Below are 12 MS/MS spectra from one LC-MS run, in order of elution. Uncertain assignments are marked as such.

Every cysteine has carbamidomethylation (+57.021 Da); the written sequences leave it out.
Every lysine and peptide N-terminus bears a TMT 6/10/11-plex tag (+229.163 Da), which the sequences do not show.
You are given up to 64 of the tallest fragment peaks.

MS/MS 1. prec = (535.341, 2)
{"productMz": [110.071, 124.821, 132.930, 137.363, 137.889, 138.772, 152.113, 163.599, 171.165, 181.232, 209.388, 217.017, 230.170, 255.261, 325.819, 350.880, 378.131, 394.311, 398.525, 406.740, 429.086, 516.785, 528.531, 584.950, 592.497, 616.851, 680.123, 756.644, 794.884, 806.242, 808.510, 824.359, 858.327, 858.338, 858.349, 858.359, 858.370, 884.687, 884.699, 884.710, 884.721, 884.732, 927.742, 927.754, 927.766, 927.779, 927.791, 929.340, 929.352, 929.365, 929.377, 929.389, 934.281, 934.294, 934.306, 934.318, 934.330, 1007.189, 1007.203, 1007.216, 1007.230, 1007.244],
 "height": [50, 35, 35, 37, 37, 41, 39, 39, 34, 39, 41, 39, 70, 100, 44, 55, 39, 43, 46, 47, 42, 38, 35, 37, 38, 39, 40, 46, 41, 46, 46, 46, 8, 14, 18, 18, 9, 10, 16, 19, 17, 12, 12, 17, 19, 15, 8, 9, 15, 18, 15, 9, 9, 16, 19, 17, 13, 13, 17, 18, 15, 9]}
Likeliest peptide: not identified

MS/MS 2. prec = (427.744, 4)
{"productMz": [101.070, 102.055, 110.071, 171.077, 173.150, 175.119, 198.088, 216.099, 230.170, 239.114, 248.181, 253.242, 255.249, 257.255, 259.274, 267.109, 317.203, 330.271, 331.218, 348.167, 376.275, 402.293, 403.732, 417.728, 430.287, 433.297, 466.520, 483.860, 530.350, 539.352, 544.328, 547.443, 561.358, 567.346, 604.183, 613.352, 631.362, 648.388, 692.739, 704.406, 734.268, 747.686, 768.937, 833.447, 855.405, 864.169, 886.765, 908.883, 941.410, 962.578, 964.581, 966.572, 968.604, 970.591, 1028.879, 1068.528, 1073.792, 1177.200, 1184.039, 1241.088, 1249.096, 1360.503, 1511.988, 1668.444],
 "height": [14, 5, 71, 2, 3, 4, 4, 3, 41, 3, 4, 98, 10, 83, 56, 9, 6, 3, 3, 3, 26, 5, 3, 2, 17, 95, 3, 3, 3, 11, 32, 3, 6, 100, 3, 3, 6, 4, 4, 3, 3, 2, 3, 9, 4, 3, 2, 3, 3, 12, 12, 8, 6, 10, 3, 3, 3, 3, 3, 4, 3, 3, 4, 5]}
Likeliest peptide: unassigned

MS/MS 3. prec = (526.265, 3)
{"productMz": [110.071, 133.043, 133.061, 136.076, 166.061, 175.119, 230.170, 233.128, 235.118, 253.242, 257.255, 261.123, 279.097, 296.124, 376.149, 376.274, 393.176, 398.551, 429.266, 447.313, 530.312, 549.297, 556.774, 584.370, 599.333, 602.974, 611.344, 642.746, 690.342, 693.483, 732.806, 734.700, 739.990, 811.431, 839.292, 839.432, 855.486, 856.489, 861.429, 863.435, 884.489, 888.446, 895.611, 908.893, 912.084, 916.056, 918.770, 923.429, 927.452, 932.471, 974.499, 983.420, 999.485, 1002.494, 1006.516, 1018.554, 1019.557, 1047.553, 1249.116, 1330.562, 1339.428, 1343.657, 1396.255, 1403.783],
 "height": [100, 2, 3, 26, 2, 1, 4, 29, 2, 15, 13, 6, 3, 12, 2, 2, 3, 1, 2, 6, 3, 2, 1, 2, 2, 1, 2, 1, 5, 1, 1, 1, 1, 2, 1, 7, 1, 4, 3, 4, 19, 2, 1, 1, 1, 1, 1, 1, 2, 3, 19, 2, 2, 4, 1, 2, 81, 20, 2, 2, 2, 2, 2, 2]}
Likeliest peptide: no confident match

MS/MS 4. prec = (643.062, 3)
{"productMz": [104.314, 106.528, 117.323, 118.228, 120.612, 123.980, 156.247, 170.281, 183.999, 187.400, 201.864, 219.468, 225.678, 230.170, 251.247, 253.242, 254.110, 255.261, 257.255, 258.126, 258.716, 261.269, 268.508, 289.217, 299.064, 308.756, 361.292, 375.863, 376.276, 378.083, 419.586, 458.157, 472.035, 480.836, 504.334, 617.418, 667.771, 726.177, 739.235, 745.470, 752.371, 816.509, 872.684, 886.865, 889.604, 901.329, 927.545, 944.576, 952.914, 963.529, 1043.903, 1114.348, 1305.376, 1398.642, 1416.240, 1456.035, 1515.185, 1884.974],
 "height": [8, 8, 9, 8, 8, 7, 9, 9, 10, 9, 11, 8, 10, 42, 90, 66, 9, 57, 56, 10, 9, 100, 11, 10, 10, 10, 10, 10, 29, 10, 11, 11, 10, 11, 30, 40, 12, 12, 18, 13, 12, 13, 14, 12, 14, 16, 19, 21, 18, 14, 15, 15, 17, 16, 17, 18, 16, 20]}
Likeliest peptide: KGQPNQAQIQK
Certainty: good
Other candidates: none found
PTMs: only the fixed ones
Calculated mass: 1926.1619 Da
Backbone bonds with an ion: 6 of 10
Organism: Mytilus galloprovincialis
Interpreted peaks: tag ion at 230.170 | y1 at 376.276 | y2 at 504.334 | y3 at 617.418 | y4 at 745.470 | y5 at 816.509 | y6-NH3 at 927.545 | y6 at 944.576

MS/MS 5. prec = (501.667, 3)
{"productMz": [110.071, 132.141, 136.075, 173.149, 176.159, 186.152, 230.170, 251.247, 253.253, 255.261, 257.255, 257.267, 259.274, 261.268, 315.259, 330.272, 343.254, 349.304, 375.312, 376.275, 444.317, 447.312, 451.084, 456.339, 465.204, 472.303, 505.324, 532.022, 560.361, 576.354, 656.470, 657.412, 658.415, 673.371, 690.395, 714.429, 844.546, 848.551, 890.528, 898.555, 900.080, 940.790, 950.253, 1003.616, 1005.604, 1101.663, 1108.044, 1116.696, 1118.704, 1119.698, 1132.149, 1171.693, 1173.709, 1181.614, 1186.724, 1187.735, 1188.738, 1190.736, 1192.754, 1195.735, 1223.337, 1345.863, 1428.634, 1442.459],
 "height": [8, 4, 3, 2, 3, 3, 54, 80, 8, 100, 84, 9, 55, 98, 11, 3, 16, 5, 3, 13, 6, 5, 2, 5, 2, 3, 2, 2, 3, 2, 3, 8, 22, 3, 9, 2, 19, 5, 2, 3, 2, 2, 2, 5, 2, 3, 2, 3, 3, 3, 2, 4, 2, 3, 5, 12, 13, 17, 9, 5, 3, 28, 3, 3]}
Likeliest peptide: ILKNEAK
Certainty: good
Other candidates: none found
PTMs: only the fixed ones
Calculated mass: 1501.9800 Da
Backbone bonds with an ion: 6 of 6
Organism: Mytilus galloprovincialis
Interpreted peaks: tag ion at 230.170 | a1 at 315.259 | b1 at 343.254 | y1 at 376.275 | y2 at 447.312 | b2 at 456.339 | y3 at 576.354 | y4-NH3 at 673.371 | y4 at 690.395

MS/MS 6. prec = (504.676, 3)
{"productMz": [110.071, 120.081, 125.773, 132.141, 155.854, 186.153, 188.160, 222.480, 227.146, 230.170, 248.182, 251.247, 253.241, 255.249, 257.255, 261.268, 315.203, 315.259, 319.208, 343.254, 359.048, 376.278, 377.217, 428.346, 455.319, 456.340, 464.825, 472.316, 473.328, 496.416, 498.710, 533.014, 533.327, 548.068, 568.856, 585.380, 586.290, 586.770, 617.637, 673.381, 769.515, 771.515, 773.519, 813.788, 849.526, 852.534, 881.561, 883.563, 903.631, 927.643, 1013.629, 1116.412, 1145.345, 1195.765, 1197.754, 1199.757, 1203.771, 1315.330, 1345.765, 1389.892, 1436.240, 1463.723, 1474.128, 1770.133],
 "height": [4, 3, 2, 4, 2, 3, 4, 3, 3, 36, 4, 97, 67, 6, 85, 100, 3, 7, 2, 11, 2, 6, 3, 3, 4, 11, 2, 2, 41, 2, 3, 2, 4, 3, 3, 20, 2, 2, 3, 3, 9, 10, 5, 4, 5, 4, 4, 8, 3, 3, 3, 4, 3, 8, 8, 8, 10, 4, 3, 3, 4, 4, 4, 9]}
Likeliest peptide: LIEPKPK
Certainty: fair
Other candidates: none found
Interpreted peaks: tag ion at 230.170 | a1 at 315.259 | b1 at 343.254 | y1 at 376.278 | a2 at 428.346 | y2-H2O at 455.319 | b2 at 456.340 | y2 at 473.328 | b3 at 585.380 | y4 at 927.643

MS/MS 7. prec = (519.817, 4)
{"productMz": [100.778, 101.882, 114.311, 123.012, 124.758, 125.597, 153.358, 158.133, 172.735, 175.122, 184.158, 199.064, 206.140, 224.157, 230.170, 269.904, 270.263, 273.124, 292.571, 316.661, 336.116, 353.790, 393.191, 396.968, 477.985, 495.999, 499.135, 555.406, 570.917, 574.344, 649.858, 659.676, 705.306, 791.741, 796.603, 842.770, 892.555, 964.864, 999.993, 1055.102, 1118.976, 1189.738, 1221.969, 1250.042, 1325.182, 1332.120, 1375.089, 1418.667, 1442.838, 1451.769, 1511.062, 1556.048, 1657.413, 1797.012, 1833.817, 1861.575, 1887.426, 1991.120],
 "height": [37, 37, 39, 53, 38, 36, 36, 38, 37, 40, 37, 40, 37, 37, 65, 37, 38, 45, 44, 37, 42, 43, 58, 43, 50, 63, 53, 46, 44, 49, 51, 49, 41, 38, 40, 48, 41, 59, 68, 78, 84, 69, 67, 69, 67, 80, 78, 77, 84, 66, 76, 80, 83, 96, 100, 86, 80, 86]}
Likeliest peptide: unassigned

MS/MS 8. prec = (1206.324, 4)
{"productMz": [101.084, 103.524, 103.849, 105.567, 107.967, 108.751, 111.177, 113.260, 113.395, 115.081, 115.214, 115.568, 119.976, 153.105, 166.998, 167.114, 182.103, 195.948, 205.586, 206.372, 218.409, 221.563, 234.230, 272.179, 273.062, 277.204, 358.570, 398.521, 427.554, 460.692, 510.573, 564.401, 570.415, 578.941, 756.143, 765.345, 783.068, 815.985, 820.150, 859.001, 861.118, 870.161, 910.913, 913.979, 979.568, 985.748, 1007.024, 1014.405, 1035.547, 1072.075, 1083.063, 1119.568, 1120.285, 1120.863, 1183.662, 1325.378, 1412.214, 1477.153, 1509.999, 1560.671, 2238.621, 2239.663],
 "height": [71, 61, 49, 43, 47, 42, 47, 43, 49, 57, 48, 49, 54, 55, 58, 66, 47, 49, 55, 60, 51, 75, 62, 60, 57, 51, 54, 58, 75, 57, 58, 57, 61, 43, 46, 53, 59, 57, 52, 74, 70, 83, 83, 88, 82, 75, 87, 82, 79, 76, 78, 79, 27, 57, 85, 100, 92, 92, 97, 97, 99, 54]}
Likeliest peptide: unidentified

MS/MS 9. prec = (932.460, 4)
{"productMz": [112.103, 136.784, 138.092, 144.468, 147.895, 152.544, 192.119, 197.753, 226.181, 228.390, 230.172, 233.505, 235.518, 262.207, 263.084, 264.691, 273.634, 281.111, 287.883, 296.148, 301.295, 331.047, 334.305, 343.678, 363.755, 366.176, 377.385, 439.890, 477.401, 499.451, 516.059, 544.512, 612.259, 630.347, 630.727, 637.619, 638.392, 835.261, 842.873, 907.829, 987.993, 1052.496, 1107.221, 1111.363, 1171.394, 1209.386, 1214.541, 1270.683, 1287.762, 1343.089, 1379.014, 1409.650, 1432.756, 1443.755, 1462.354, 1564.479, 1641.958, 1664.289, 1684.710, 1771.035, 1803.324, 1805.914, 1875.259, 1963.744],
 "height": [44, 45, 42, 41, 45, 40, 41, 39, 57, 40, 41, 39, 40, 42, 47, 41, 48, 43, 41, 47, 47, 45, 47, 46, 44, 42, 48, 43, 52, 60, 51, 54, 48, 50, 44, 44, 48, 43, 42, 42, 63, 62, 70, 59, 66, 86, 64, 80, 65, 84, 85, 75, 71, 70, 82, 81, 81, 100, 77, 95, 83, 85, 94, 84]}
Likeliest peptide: unidentified

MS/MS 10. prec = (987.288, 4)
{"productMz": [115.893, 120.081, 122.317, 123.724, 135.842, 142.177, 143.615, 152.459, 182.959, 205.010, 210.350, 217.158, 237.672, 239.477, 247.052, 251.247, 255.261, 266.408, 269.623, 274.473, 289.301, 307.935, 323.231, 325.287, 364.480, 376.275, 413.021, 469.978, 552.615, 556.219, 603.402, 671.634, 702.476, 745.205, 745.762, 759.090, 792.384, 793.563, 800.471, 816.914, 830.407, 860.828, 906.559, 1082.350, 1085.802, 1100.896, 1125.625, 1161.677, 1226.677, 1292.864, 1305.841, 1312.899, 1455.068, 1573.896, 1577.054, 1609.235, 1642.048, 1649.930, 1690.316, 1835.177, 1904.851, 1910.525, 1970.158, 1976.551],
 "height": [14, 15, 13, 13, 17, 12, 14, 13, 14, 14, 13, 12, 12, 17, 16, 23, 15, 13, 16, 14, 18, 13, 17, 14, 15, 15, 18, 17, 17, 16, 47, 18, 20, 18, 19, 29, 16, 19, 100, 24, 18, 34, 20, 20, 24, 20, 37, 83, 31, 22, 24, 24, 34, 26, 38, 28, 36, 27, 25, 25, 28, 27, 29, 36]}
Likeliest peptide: ITLENPLDTPVTFSVTCPSEIQIPSQFVVQK
Certainty: tentative
Other candidates: none found
Interpreted peaks: immonium F at 120.081 | y1 at 376.275 | y3 at 603.402 | y4 at 702.476 | b5 at 800.471 | b8 at 1125.625 | y8 at 1161.677 | b9 at 1226.677

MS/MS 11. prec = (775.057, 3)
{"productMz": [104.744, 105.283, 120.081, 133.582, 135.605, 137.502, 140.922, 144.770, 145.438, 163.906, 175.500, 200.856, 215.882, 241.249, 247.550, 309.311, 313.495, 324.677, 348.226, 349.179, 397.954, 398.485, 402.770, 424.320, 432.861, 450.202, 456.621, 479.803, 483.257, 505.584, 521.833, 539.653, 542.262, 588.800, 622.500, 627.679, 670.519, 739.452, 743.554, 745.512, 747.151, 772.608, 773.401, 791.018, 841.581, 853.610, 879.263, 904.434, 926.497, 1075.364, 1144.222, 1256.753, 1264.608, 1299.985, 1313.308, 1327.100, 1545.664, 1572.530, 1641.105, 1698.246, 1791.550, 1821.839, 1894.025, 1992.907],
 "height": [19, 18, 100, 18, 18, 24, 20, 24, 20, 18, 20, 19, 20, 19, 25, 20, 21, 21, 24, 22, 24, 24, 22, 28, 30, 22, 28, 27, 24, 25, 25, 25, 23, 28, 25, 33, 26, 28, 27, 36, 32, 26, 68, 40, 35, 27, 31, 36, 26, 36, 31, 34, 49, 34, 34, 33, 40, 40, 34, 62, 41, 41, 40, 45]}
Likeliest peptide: no reliable match

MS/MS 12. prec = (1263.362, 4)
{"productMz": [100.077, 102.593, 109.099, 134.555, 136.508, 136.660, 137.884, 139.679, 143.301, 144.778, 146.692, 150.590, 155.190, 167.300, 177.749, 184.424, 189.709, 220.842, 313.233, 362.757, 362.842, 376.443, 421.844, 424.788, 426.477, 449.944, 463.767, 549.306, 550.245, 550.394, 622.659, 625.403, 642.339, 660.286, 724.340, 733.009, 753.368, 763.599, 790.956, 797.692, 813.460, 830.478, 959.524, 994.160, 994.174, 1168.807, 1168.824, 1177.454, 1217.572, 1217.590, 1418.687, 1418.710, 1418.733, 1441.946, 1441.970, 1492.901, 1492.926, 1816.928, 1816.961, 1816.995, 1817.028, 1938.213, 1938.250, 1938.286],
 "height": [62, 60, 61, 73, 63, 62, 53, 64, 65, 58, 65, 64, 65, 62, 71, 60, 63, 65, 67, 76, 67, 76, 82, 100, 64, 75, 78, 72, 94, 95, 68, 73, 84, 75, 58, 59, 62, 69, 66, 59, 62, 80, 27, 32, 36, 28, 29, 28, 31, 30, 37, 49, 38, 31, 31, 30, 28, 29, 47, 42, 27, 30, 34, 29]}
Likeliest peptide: not identified

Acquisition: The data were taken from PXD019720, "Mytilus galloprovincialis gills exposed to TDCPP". The sample was sourced from Mytilus galloprovincialis. Conditions of this sample: run type: fraction series; material: gills; mixed conditions: control, solvent control (acetone) and TDCPP 10 µg/L at 7 and 28 days; extract: high pH reversed-phase peptide fraction; fraction: fraction 7. The proteins were cleaved with trypsin. Instrument | LTQ Orbitrap Elite.